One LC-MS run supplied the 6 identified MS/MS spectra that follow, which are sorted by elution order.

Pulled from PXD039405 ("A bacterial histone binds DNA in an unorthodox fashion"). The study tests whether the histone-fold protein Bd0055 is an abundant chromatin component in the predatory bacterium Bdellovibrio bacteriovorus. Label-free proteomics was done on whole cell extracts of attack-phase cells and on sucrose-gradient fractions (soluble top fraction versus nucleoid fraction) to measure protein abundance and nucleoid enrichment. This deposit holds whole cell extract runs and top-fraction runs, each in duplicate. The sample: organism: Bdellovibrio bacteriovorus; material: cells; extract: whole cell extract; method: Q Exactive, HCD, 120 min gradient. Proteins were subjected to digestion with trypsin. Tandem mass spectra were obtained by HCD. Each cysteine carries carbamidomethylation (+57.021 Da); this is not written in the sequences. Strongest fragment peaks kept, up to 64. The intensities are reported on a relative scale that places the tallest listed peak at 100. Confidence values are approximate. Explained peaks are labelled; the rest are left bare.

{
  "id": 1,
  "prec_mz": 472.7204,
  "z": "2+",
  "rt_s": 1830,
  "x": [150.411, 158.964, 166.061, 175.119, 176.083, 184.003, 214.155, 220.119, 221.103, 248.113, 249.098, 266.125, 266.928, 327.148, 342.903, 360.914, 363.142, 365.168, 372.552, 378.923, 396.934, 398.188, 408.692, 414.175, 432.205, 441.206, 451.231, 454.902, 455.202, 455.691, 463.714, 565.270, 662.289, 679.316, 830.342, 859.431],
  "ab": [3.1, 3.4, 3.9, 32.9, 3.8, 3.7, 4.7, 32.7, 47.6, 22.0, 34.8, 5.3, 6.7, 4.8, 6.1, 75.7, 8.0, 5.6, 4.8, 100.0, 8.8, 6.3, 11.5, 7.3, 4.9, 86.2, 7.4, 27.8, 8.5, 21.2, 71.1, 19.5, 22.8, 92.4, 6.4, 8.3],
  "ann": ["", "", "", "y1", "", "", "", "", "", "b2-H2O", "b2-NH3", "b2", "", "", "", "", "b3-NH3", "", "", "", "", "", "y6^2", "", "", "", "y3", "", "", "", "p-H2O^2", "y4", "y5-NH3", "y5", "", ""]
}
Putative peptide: QHNNFER 0.99
Elemental formula: C39H57N15O13
Calculated monoisotopic mass: 943.4260 Da
Matched intensity: 40%
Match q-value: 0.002
Order not fixed by the main ion series: F5-E6

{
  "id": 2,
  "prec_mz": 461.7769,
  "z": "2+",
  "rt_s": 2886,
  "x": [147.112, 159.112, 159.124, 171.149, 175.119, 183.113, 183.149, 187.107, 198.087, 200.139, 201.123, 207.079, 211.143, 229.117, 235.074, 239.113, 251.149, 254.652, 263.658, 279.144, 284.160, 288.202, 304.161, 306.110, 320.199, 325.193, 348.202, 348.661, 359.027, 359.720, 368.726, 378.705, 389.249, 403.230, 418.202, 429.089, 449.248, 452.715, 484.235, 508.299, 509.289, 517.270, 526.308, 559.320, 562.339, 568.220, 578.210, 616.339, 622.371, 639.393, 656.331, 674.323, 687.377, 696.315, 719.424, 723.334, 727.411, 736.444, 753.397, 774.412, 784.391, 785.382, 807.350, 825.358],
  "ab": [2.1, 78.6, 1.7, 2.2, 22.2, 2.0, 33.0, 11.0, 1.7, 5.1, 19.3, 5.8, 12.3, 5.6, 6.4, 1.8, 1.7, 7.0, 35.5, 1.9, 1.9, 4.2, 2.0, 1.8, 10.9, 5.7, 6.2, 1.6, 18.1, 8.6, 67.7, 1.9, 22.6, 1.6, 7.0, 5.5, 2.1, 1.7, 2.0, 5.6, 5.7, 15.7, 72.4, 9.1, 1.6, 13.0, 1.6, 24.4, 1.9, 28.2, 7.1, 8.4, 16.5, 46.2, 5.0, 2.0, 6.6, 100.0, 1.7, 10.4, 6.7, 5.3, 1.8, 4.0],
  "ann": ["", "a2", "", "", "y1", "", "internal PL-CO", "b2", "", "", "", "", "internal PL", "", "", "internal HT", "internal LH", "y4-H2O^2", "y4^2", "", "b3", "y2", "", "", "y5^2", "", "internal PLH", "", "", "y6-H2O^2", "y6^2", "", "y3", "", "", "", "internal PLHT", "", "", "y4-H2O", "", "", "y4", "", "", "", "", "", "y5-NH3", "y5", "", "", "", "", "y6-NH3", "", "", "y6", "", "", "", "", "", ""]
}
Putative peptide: SVPLHTLR 0.99
Elemental formula: C41H71N13O11
Calculated monoisotopic mass: 921.5396 Da
Matched intensity: 65%
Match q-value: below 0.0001
Order not fixed by the main ion series: S1-V2

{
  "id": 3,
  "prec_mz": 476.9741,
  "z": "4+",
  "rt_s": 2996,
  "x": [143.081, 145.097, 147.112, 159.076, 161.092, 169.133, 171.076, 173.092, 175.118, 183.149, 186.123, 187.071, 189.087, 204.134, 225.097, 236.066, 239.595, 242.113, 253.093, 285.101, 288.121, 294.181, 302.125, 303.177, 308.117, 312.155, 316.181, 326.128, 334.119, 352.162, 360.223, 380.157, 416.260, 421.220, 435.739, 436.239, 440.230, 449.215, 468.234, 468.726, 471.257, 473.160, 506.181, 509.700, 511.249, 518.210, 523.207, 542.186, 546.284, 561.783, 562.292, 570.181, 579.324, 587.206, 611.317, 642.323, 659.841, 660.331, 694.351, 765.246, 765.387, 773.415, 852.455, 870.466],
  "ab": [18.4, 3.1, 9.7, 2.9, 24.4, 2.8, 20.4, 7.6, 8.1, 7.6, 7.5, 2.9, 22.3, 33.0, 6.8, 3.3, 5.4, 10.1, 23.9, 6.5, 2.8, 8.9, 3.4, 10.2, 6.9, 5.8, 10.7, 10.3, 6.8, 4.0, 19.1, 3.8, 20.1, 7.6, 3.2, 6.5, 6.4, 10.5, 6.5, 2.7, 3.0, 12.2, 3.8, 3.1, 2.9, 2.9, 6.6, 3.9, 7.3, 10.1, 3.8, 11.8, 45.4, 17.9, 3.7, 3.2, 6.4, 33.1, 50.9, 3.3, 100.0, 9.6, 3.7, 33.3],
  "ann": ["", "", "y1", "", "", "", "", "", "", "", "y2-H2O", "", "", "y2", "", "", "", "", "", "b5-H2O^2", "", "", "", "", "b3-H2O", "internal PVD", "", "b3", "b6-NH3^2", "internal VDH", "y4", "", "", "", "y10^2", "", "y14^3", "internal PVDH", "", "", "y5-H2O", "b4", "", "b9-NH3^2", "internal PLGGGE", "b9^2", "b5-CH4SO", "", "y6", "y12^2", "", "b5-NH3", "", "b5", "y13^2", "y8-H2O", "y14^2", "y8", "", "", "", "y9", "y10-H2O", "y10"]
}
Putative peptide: GMHM(ox)NPVDHPLGGGEGVGK 0.95
Elemental formula: C79H125N25O26S2
Calculated monoisotopic mass: 1903.8669 Da
Matched intensity: 39%
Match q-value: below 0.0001
Order not fixed by the main ion series: G1-H3, D8-H9, G14-E15, G16-V17
Likely interfering peptide: STADYIQR/2 at m/z 477.24, with 175.118 [y1], 189.087 [b2], 303.177 [y2], 416.260 [y3], 579.324 [y4], 694.351 [y5], 765.387 [y6]

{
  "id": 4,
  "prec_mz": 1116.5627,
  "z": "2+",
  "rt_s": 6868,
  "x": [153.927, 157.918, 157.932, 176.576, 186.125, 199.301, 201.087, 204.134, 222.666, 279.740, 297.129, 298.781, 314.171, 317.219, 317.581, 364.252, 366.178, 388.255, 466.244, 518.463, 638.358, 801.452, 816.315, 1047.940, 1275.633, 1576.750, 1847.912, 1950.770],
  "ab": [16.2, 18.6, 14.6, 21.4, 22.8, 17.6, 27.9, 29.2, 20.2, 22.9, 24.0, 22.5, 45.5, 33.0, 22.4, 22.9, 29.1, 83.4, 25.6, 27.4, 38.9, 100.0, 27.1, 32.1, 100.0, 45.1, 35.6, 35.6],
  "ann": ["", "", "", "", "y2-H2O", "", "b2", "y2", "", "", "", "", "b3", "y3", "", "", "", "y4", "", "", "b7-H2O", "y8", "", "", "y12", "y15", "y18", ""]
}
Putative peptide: AEIAGTIDSVNCTVGEQVALGK 0.90
Elemental formula: C93H158N26O35S
Calculated monoisotopic mass: 2231.1104 Da
Matched intensity: 58%
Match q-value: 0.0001
Order not fixed by the main ion series: A1-E2, G5-I7, D8-V10, N11-V14, G15-V18, G21-K22

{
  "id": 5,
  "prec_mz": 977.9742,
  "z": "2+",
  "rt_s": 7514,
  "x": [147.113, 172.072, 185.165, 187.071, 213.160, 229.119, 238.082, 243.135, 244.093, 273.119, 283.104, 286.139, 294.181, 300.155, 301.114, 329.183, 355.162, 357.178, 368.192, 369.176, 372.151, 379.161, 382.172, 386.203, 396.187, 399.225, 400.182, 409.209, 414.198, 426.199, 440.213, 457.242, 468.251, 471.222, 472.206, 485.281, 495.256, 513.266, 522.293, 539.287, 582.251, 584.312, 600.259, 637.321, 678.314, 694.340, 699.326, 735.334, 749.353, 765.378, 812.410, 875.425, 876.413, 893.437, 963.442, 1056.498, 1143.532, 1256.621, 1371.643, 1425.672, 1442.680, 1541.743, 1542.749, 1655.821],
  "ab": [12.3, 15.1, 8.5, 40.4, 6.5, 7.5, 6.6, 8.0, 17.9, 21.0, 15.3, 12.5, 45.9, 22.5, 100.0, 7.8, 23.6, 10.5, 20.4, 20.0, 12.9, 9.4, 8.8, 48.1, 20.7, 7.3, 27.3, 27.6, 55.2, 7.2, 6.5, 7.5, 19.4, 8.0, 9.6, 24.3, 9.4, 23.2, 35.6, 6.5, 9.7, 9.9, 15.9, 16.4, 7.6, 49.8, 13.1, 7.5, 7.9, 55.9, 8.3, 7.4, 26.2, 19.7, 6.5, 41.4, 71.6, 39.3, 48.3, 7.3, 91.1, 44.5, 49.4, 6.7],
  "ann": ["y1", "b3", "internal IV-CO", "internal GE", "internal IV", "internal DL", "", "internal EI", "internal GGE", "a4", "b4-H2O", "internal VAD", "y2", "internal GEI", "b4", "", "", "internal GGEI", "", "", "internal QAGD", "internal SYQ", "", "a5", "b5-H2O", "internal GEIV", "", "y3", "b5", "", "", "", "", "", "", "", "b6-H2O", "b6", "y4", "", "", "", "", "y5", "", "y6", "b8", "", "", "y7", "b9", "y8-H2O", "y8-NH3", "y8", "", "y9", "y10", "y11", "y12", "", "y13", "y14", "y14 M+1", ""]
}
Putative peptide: GGGEIVADLSYQAGDIDFK 0.99
Elemental formula: C86H131N21O31
Calculated monoisotopic mass: 1953.9320 Da
Matched intensity: 81%
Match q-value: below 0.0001
Order not fixed by the main ion series: none

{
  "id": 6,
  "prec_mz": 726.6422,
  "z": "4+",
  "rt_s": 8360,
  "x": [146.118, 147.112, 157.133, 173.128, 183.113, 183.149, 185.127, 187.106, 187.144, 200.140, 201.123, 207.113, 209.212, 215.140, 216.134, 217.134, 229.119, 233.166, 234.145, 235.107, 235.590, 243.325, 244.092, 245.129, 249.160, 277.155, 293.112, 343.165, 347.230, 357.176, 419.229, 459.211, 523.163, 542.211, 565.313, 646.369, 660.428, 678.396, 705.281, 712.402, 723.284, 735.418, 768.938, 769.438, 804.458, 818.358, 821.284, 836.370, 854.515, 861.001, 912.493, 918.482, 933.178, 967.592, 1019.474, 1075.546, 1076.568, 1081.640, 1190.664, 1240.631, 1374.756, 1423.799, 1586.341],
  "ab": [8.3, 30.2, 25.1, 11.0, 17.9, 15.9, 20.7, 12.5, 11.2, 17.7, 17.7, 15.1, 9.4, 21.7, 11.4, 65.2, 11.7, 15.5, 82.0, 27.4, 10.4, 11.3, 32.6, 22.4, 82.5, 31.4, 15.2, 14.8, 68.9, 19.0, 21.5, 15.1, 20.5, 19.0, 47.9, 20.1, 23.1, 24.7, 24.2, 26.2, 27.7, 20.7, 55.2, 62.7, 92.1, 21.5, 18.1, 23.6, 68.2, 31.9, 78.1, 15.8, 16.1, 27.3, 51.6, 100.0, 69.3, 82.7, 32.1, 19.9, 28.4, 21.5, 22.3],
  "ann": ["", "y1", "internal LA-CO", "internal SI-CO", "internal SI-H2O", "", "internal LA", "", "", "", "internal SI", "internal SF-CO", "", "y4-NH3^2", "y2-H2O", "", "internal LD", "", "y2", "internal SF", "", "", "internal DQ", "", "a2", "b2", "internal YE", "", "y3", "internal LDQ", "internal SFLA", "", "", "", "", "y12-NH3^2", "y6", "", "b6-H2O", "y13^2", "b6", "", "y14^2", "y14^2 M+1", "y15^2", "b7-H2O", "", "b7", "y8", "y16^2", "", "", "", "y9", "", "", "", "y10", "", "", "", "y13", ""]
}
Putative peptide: IYEDDSILSFLALDQVNLGHTLVISK 0.99
Elemental formula: C132H211N31O42
Calculated monoisotopic mass: 2902.5328 Da
Matched intensity: 59%
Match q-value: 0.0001
Order not fixed by the main ion series: I1-Y2, E3-S6, L8-F10, D14-V16, G19-H20, T21-V23